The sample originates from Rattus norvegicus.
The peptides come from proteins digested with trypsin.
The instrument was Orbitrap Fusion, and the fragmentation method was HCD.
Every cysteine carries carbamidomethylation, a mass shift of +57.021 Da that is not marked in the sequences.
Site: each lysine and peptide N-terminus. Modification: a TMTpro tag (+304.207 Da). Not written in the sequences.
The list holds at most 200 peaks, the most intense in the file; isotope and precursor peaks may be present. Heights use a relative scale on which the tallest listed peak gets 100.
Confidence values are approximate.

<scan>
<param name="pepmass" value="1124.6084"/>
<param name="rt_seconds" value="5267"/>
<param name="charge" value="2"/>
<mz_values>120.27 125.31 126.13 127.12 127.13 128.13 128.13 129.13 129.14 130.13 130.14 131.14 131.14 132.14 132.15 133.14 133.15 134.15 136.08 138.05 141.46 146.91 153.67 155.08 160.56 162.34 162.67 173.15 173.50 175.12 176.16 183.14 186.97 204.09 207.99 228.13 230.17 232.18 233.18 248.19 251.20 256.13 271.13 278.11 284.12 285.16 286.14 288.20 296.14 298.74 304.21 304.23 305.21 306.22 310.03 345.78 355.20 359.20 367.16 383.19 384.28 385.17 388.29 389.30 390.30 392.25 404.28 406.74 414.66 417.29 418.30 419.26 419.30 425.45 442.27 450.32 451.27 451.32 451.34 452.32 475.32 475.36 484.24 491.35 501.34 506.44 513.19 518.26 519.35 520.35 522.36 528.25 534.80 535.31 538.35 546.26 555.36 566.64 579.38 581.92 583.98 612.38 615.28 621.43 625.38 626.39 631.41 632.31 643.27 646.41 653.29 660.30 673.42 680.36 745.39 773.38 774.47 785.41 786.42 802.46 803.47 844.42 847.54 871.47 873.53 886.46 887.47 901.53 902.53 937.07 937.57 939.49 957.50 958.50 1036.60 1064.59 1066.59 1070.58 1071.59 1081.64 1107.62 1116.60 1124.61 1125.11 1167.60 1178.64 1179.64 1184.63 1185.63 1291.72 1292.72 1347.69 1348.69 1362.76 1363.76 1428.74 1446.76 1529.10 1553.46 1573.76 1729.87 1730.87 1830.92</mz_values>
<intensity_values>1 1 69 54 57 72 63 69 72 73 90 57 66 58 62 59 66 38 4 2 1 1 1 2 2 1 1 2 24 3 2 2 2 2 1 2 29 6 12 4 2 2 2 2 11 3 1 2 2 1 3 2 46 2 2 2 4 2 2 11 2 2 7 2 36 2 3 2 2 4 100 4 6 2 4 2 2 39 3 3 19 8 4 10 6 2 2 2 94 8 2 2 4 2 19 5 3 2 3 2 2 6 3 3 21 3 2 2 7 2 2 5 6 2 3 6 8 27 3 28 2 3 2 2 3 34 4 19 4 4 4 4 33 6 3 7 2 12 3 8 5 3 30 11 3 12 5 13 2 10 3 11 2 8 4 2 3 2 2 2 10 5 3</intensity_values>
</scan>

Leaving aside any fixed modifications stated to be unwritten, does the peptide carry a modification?
No, nothing to report.

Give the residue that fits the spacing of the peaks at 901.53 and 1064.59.
Gap: 163.06 | Match: tyrosine (Y) | Residue mass: 163.06

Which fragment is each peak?
| m/z | ion |
|---|---|
| 126.13 | reporter ion |
| 127.12 | reporter ion |
| 127.13 | reporter ion |
| 128.13 | reporter ion |
| 128.13 | reporter ion |
| 129.13 | reporter ion |
| 129.14 | reporter ion |
| 130.13 | reporter ion |
| 130.14 | reporter ion |
| 131.14 | reporter ion |
| 131.14 | reporter ion |
| 132.14 | reporter ion |
| 132.15 | reporter ion |
| 133.14 | reporter ion |
| 133.15 | reporter ion |
| 134.15 | reporter ion |
| 136.08 | immonium Y |
| 155.08 | internal PG |
| 228.13 | internal NL |
| 256.13 | internal TPG |
| 278.11 | internal YN |
| 284.12 | internal PGE |
| 286.14 | internal GEV |
| 305.21 | cleaved tag |
| 306.22 | cleaved tag isotope |
| 383.19 | internal PGEV |
| 385.17 | internal TPGE |
| 390.30 | a1 |
| 418.30 | b1 |
| 419.30 | b1 isotope |
| 451.32 | y1 |
| 452.32 | y1 isotope |
| 491.35 | a2 |
| 501.34 | b2-H2O |
| 519.35 | b2 |
| 520.35 | b2 isotope |
| 538.35 | y2 |
| 546.26 | internal PGEVY |
| 625.38 | y3 |
| 626.39 | y3 isotope |
| 660.30 | internal PGEVYN |
| 673.42 | b4 |
| 774.47 | a5 |
| 785.41 | y4 |
| 786.42 | y4 isotope |
| 802.46 | b5 |
| 803.47 | b5 isotope |
| 873.53 | a6 |
| 886.46 | y5 |
| 887.47 | y5 isotope |
| 901.53 | b6 |
| 902.53 | b6 isotope |
| 939.49 | y6-H2O |
| 957.50 | y6 |
| 958.50 | y6 isotope |
| 1036.60 | a7 |
| 1064.59 | b7 |
| 1070.58 | y7 |
| 1071.59 | y7 isotope |
| 1124.61 | prec++ |
| 1125.11 | prec++ isotope |
| 1167.60 | y8-NH3 |
| 1178.64 | b8 |
| 1179.64 | b8 isotope |
| 1184.63 | y8 |
| 1185.63 | y8 isotope |
| 1291.72 | b9 |
| 1292.72 | b9 isotope |
| 1347.69 | y9 |
| 1348.69 | y9 isotope |
| 1362.76 | b10 |
| 1363.76 | b10 isotope |
| 1428.74 | y10-H2O |
| 1446.76 | y10 |
| 1729.87 | y13 |
| 1730.87 | y13 isotope |
| 1830.92 | y14 |

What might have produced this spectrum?
LTPGEVYNLATCSSK
Estimated probability: 0.99

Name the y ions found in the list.
y1, y2, y3, y4, y5, y6, y7, y8, y9, y10, y13 and y14.

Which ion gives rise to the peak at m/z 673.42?
Ion: b4. m/z: 673.42. Corresponds to the first 4 residues (LTPG), charge 1+.

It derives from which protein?
Neuronal pentraxin-1 (Nptx1, P47971), residues 386 to 400.

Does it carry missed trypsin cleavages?
None.